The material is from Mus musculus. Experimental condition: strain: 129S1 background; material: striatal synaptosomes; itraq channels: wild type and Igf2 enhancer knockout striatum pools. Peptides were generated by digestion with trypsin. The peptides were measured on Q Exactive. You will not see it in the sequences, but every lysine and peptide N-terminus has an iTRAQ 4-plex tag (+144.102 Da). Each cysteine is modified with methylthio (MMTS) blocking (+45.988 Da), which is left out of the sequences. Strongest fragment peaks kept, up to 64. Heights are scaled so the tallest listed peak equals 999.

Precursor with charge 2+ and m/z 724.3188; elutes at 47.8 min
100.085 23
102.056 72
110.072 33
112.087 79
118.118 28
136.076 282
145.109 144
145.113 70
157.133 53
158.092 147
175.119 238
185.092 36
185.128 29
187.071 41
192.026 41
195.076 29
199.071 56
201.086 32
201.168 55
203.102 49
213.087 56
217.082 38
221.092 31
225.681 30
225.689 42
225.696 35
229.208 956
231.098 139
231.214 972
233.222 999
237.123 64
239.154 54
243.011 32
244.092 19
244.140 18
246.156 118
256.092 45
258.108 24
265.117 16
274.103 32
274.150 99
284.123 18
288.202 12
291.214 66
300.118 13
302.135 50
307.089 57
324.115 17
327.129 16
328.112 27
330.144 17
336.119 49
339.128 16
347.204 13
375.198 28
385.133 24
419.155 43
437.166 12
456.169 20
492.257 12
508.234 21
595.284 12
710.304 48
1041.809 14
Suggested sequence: ETYGDTEAICR (confident)
Formula: C56[13C]3H94N15[15N]O22S2; Calculated mass: 1446.6241 Da; Precursor error: -0.7 ppm; Explained intensity: 23%; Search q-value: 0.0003; Source protein: Plasma membrane calcium-transporting ATPase 2 (Atp2b2, Q9R0K7); Protein's organism: Mus musculus; Order taken from the database: Y3-G4, T6-E7, A8-I9
Fragment matches:
100.085 23 unassigned
102.056 72 imm E
110.072 33 unassigned
112.087 79 imm R-NH3
118.118 28 unassigned
136.076 282 imm Y
145.109 144 tag ion
145.113 70 unassigned
157.133 53 unassigned
158.092 147 y1-NH3
175.119 238 y1
185.092 36 unassigned
185.128 29 unassigned
187.071 41 unassigned
192.026 41 unassigned
195.076 29 unassigned
199.071 56 unassigned
201.086 32 unassigned
201.168 55 unassigned
203.102 49 unassigned
213.087 56 unassigned
217.082 38 unassigned
221.092 31 unassigned
225.681 30 unassigned
225.689 42 unassigned
225.696 35 unassigned
229.208 956 unassigned
231.098 139 unassigned
231.214 972 unassigned
233.222 999 unassigned
237.123 64 unassigned
239.154 54 unassigned
243.011 32 unassigned
244.092 19 unassigned
244.140 18 unassigned
246.156 118 a1
256.092 45 unassigned
258.108 24 unassigned
265.117 16 unassigned
274.103 32 unassigned
274.150 99 b1
284.123 18 unassigned
288.202 12 unassigned
291.214 66 unassigned
300.118 13 unassigned
302.135 50 unassigned
307.089 57 y2-NH3
324.115 17 y2
327.129 16 unassigned
328.112 27 unassigned
330.144 17 unassigned
336.119 49 unassigned
339.128 16 unassigned
347.204 13 a2
375.198 28 b2
385.133 24 unassigned
419.155 43 unassigned
437.166 12 unassigned
456.169 20 unassigned
492.257 12 unassigned
508.234 21 y4
595.284 12 b4
710.304 48 b5
1041.809 14 unassigned